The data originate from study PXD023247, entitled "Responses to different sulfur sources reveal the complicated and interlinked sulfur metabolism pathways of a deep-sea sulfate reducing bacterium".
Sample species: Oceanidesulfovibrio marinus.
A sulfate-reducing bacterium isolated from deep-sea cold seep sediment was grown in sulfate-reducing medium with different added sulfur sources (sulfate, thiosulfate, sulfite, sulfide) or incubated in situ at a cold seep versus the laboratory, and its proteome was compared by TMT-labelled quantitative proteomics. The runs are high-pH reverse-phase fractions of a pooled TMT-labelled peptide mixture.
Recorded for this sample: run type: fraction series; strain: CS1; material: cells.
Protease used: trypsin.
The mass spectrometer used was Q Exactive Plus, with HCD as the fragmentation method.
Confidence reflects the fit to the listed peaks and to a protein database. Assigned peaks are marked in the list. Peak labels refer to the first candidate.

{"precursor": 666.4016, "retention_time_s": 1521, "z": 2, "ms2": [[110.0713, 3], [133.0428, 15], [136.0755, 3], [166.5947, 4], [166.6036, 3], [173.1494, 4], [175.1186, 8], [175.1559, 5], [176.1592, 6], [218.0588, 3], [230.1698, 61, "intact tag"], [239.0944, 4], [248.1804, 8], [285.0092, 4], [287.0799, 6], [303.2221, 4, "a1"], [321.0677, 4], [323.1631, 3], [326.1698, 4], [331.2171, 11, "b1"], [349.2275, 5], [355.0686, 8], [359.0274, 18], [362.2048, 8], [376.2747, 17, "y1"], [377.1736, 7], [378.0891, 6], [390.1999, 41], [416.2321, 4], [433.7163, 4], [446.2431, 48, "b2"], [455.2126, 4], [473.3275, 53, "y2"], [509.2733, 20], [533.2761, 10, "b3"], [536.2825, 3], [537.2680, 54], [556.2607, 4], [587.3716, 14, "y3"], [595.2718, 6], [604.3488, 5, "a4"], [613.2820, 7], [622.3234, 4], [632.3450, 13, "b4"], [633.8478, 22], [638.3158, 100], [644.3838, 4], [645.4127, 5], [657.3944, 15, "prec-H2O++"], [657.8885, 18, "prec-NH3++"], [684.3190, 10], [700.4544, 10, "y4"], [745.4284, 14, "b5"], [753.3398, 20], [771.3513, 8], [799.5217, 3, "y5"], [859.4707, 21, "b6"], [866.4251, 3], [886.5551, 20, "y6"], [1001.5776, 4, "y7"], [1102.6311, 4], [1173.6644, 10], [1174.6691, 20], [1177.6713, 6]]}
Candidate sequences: {"[+229.1629]-TN[+0.9840]SVLNPK[+229.1629]": "99%"}
Mass error: +1.8 ppm
Intensity explained: 40%
Protein: Outer membrane protein assembly factor BamA (bamA, A0A6P1ZCM2)
Residues: 261-268
Organism: Oceanidesulfovibrio marinus
Precursor neutral mass: 1330.789 Da
Order taken from the database: none